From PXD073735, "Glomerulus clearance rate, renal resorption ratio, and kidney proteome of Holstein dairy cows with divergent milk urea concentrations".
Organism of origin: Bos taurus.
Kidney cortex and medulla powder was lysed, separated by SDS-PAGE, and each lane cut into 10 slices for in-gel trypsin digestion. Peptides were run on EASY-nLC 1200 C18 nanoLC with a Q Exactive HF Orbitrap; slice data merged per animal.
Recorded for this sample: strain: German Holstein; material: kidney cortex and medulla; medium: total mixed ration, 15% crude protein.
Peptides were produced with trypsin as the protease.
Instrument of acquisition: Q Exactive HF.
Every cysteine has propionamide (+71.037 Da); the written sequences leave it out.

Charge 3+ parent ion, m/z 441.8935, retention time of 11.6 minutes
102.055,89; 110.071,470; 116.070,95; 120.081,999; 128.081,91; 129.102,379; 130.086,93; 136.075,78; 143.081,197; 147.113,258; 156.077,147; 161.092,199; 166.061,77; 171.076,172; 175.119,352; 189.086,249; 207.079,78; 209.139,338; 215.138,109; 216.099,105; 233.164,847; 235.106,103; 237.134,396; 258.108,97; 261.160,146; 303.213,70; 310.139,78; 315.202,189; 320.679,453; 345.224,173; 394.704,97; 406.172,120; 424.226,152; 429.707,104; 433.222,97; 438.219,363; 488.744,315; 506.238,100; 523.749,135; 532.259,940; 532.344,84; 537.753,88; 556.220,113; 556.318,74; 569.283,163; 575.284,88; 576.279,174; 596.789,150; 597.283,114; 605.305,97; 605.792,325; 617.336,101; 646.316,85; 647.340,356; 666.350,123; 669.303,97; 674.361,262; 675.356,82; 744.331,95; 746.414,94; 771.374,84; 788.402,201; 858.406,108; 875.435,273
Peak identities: 120.08 (imm(F)), 532.26 (y10²⁺), 233.16 (a2), 129.10 (y1-H2O), 438.22 (y8²⁺), 605.79 (y11²⁺), 488.74 (y9²⁺), 875.44 (y8), 674.36 (y6), 147.11 (y1), 189.09 (internal ST), 788.40 (y7), 161.09 (internal ST-CO), 171.08 (internal ST-H2O), 596.79 (y11-H2O²⁺), 261.16 (b2), 523.75 (y10-NH3²⁺), 597.28 (y11-NH3²⁺), 858.41 (y8-NH3), 429.71 (y8-NH3²⁺), 235.11 (internal FS), 617.34 (y5), 394.70 (y7²⁺), 258.11 (internal QE), 130.09 (y1-NH3), 102.06 (imm(E)), 771.37 (y7-NH3), 303.21 (y2)
Proposed peptides:
1. IFSTSNGGQERK, high, 99%
Mods: none
Calculated mass: 1322.6579 Da
Error: +0.6 ppm
Intensity explained: 56%
Observed mass: 1322.659 Da
Stretches of unproven order: G8-E10